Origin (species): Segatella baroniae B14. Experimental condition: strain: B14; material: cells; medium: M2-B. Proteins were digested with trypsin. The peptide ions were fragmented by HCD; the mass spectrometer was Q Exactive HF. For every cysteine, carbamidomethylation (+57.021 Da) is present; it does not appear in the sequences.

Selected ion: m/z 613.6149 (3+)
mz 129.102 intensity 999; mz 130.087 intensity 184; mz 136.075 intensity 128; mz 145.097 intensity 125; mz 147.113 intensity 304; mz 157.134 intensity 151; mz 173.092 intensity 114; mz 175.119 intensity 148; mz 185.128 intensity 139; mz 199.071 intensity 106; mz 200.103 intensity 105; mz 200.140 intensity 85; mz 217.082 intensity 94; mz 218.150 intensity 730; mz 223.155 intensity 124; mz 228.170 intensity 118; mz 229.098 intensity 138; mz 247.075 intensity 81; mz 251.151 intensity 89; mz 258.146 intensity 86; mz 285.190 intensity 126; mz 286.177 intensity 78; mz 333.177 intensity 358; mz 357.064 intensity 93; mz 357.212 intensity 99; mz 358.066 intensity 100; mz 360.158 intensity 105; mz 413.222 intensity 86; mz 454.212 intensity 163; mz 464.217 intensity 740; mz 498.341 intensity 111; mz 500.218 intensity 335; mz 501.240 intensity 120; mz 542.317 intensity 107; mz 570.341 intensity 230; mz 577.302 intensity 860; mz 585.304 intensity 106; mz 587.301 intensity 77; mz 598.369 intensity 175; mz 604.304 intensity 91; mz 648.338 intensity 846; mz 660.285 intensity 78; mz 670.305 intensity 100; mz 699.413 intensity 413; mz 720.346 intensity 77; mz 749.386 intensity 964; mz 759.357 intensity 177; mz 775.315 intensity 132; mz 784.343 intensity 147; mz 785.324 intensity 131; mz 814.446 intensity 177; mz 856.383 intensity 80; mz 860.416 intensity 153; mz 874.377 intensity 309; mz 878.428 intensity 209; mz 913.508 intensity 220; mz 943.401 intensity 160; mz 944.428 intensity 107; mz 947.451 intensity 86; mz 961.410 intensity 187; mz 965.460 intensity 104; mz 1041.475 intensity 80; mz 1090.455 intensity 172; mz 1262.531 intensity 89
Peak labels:
- 129.102: y1-H2O
- 130.087: y1-NH3
- 145.097: int. TA-CO
- 147.113: y1
- 157.134: int. AI-CO
- 173.092: int. TA
- 185.128: int. AI
- 199.071: int. SE-H2O
- 200.140: y2-H2O
- 217.082: int. SE
- 218.150: y2
- 228.170: b2
- 247.075: int. MD
- 258.146: int. KE
- 286.177: int. TAI
- 333.177: y3
- 357.212: b3
- 360.158: int. IMD
- 464.217: y4
- 577.302: y5
- 587.301: b5
- 648.338: y6
- 749.386: y7
- 759.357: b7
- 860.416: y8-H2O
- 874.377: b8
- 878.428: y8
- 943.401: b9-H2O
- 947.451: y9-H2O
- 961.410: b9
- 965.460: y9
- 1090.455: b10
- 1262.531: b12
Proposed peptide: VKEETGDDSETAIMDAK
Confidence in the match: firm
Modifications: none
Chemical formula: C74H123N19O33S
Intensity explained: 68%
Cleavages seen: 13 of 16
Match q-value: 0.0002
Protein match: Ferrous iron transport protein B (feoB, D8DT71)
Protein positions: 363-379
Protein's organism: Segatella baroniae
Neutral mass: 1837.823 Da
Stretches of unproven order: V1-K2, E4-T5, G6-D7
Likely interfering peptide: AAGIVDPAKVER [z=2] - y1 175.119, b3 200.103, y6 699.413, y7 814.446, y8 913.508